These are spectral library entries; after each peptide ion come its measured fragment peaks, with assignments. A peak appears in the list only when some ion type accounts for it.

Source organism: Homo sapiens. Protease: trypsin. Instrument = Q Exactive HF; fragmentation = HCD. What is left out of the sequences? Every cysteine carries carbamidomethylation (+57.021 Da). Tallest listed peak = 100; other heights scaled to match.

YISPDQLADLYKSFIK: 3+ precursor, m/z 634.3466
136.076	100	imm Y
147.113	16	y1
157.098	9	internal-SP-CO
173.130	6	internal-IS-CO
185.095	9	internal-SP
201.125	8	internal-IS
213.087	10	internal-PD
244.093	7	internal-DQ
249.161	98	a2
260.198	7	y2
277.156	21	b2
282.111	5	internal-SPD-H2O
300.122	6	internal-SPD
364.188	5	b3
428.179	14	internal-SPDQ
494.300	12	y4
622.398	10	y5
654.875	9	y11-NH3^2+
720.895	7	y12^2+
769.422	19	y13^2+
804.428	5	y14-NH3^2+
812.937	20	y14^2+
813.436	24	y14^2+ isotope
898.550	10	y7
1013.577	17	y8
1084.614	31	y9
1197.707	13	y10
Confidence: secure, 99%